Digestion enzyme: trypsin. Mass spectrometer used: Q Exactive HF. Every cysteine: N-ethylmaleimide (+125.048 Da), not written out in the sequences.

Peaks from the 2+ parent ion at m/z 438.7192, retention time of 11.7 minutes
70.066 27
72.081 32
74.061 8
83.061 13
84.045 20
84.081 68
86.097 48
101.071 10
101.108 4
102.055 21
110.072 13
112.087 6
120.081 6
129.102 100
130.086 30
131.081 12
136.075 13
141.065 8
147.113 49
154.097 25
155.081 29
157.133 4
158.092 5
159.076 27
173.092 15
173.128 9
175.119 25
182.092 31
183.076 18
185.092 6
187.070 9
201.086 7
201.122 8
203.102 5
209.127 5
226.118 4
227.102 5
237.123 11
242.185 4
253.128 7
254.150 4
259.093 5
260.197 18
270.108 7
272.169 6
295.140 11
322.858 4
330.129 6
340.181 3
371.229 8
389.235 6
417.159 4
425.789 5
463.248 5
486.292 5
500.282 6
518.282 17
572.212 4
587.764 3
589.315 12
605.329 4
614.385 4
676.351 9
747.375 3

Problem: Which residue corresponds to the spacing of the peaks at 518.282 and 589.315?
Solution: It works out to 71.033, which fits alanine (A) (residue mass 71.037).

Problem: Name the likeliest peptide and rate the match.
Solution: EASAEELK (confidence 99%)

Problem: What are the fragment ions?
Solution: [(129.102, "y1-H2O"), (84.081, "imm. K-NH3"), (147.113, "y1"), (86.097, "imm. L/I"), (130.086, "y1-NH3"), (102.055, "a1"), (84.045, "imm. E-H2O"), (260.197, "y2"), (183.076, "b2-H2O"), (518.282, "y4"), (173.092, "a2"), (589.315, "y5"), (676.351, "y6"), (371.229, "y3-H2O"), (270.108, "b3-H2O"), (201.086, "b2"), (330.129, "int(AEE)"), (389.235, "y3"), (101.108, "imm. K"), (242.185, "y2-H2O"), (417.159, "int(SAEE)"), (747.375, "y7")]